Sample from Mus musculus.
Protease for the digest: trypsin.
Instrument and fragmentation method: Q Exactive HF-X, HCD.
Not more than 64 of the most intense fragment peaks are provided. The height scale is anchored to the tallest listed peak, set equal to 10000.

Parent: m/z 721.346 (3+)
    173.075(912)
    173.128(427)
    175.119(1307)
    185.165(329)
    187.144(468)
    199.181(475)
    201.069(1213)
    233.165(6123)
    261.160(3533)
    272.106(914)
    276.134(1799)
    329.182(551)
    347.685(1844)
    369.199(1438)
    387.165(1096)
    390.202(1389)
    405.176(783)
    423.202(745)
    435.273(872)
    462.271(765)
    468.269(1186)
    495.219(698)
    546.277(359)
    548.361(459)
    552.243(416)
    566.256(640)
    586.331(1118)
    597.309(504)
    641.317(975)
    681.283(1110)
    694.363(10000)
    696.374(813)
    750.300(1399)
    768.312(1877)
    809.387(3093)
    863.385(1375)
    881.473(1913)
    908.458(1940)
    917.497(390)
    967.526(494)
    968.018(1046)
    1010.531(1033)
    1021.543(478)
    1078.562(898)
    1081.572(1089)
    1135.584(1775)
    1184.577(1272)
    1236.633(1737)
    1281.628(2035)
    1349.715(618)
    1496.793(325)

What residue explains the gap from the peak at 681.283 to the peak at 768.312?
Here the gap is 87.029, a match for serine (S) with its residue mass of 87.032.

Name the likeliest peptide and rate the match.
* HDELADSLPCAEGEFIFLR | 99%

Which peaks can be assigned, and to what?
y11: 1281.628
b7: 768.312
b7-H2O: 750.300
b8-H2O: 863.385
y1: 175.119
y10: 1184.577
b6: 681.283
y9: 1081.572
y8: 1010.531
y11++: 641.317
int PCA: 272.106
y3: 435.273
b4: 495.219
b5: 566.256
y4: 548.361
Apparently also in the isolation window: FLEFQFLTGGLVDPEVHGR (3+, m/z 721.04): b2 261.160, y3 369.199, b3 390.202, y4 468.269, y5 597.309, y6 694.363, y7 809.387, y8 908.458, y9 1021.543, y10 1078.562, y11 1135.584, y12 1236.633, y13 1349.715, y14 1496.793